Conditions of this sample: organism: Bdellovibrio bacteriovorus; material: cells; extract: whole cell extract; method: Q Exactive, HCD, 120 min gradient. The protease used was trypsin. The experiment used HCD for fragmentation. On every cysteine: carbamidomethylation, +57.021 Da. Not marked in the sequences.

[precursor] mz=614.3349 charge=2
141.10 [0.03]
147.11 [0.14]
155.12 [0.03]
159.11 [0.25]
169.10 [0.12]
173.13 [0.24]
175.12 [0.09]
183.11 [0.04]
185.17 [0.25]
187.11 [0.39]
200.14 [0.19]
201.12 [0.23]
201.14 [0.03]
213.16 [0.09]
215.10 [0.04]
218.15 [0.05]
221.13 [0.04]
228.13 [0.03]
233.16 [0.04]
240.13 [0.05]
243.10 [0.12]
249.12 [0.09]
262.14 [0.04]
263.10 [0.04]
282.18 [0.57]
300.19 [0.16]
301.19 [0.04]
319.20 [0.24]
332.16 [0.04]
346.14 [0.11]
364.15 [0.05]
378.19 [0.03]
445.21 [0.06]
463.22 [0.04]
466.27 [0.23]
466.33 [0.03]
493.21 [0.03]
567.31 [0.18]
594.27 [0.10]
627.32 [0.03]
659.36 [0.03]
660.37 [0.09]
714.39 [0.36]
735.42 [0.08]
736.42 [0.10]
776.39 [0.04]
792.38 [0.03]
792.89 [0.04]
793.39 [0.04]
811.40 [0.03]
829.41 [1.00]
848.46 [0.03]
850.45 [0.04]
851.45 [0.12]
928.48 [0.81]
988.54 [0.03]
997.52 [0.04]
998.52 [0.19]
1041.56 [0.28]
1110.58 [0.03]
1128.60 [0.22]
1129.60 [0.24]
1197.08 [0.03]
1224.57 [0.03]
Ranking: {"VSLVDFTFTAK": 0.99}
Modified residues: none | Formula: C58H90N12O17 | Monoisotopic mass: 1226.6547 Da | Mass error: +0.5 ppm | Backbone bonds with an ion: 10 of 10 | Peptide ends: one end was not made by the enzyme | Order not fixed by the main ion series: none
Fragment ions: 147.11 y1 | 159.11 a2 | 169.10 b2-H2O | 185.17 LV-CO internal | 187.11 b2 | 200.14 y2-H2O | 201.12 y2-NH3 | 213.16 LV internal | 215.10 VD internal | 218.15 y2 | 221.13 FT-CO internal | 249.12 FT internal | 263.10 DF internal | 282.18 b3-H2O | 300.19 b3 | 301.19 y3-H2O | 319.20 y3 | 346.14 DFT-H2O internal | 364.15 DFT internal | 466.27 y4 | 567.31 y5 | 714.39 y6 | 811.40 y7-H2O | 829.41 y7 | 928.48 y8 | 1041.56 y9 | 1110.58 y10-H2O | 1128.60 y10 | 1129.60 y10+i